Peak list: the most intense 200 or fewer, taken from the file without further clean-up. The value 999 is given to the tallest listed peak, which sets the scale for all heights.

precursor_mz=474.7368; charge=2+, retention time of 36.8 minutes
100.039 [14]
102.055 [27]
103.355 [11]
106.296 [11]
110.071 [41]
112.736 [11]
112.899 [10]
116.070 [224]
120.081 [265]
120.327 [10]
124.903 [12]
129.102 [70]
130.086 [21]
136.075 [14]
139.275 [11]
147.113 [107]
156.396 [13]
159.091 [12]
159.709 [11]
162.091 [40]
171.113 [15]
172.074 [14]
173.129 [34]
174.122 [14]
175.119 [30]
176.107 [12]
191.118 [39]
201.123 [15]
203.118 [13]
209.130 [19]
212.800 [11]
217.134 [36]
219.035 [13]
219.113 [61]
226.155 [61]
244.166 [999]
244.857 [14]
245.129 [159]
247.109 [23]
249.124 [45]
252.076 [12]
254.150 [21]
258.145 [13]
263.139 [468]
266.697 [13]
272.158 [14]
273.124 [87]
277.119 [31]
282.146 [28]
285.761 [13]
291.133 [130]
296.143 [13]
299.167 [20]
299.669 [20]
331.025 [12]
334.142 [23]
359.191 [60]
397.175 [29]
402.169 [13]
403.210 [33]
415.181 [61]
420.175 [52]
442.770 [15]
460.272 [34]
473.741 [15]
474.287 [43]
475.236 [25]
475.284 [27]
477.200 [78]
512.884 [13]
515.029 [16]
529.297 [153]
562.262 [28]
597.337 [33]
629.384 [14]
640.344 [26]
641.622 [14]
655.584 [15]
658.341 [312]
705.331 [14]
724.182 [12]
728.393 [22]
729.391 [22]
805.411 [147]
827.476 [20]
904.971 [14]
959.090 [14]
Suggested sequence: [Acetyl]-TFEGIDPK
Reliability: very high
Alternative assignments: none in contention
Modifications: acetylation on the N-terminus; Monoisotopic mass: 947.4600 Da; Mass error: -1.0 ppm; Measured neutral mass: 947.459 Da; Order not shown by the fragments: none
Peak labels:
m/z 102.055: imm(E)
m/z 116.070: a1
m/z 120.081: imm(F)
m/z 129.102: y1-H2O
m/z 130.086: y1-NH3
m/z 147.113: y1
m/z 171.113: int. GI
m/z 226.155: y2-H2O
m/z 244.166: y2
m/z 249.124: int. FE-CO
m/z 263.139: a2
m/z 273.124: b2-H2O
m/z 277.119: int. FE
m/z 291.133: b2
m/z 334.142: int. FEG
m/z 359.191: y3
m/z 402.169: b3-H2O
m/z 403.210: y7++
m/z 415.181: int. EGID
m/z 420.175: b3
m/z 477.200: b4
m/z 529.297: y5
m/z 658.341: y6
m/z 805.411: y7

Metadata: Origin (species): Homo sapiens. Protein digestion was performed with trypsin. Fragmentation = HCD.